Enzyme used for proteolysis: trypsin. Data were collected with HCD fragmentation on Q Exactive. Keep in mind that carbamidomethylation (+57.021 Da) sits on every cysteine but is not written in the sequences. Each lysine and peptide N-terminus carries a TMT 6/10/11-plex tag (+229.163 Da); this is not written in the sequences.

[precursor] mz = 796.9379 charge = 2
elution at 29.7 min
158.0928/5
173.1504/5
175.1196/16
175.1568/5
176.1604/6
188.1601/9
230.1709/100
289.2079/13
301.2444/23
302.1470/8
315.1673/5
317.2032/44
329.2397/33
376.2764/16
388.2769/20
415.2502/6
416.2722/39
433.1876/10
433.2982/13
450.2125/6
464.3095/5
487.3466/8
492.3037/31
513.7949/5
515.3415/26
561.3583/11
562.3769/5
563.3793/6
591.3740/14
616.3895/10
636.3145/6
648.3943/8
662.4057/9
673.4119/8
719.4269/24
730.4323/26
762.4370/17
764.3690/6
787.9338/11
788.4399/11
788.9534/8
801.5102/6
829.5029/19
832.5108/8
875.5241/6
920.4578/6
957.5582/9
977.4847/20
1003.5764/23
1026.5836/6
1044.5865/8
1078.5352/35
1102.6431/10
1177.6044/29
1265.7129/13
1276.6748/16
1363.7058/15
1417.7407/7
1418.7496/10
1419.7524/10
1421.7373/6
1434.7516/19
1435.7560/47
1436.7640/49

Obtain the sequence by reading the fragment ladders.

The precursor ion (m/z 796.9379, charge 2+) has a neutral mass of 1591.861 Da.

Reading the y ions from the C-terminus, with water plus a proton (19.018) as the start:
y1 175.1196: +156.1018 = R
y? 450.2125: +275.0929 = a mass that would fit M(+15.99) + Q
y? 636.3145: +186.1020 = a mass that would fit S + V
y? 764.3690: +128.0545 = Q
y? 920.4578: +156.0888 = a mass that would fit R, or G + V
y? 977.4847: +57.0269 = G
y? 1078.5352: +101.0505 = T
y? 1177.6044: +99.0692 = V
y? 1276.6748: +99.0704 = V
The last y ion falls 316.19 short of MH+, which corresponds to S with the terminal +229.16

Reading the b ions from the N-terminus, with a proton (1.007) as the start:
b1 317.2032: +316.1959 = S with the terminal +229.16
b2 416.2722: +99.0690 = V
b3 515.3415: +99.0693 = V
b4 616.3895: +101.0480 = T
b5 673.4119: +57.0224 = G
b6 730.4323: +57.0204 = G
b7 829.5029: +99.0706 = V
b8 957.5582: +128.0553 = Q
b9 1044.5865: +87.0283 = S
b? 1418.7496: +374.1631 = residues not identified by this step
Last b ion to MH+ minus water: 156.11 = R

Joining the ladders at b 1044.5865 and y 450.2125: 99.08 = V

That gives SVVTGGVQSV[275.0929 Da]R; these steps do not settle the rest.

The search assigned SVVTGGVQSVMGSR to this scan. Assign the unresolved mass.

MGS accounts for the 275.0929 gap (calc. 275.094).
Its calculated mass is 1591.855 Da, and the precursor gives 1591.861.

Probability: 0.99
Matched peaks:
* 158.0928 = y1-17
* 175.1196 = y1
* 230.1709 = intact tag
* 289.2079 = a1
* 302.1470 = y3-17
* 315.1673 = internal VQS
* 317.2032 = b1
* 388.2769 = a2
* 416.2722 = b2
* 433.1876 = y4-17
* 450.2125 = y4
* 487.3466 = a3
* 515.3415 = b3
* 616.3895 = b4
* 636.3145 = y6
* 673.4119 = b5
* 730.4323 = b6
* 764.3690 = y7
* 787.9338 = precursor-18(2+)
* 788.4399 = precursor-18(2+)+i
* 801.5102 = a7
* 829.5029 = b7
* 920.4578 = y9
* 957.5582 = b8
* 977.4847 = y10
* 1026.5836 = b9-18
* 1044.5865 = b9
* 1078.5352 = y11
* 1177.6044 = y12
* 1276.6748 = y13
* 1418.7496 = b13
* 1419.7524 = b13+i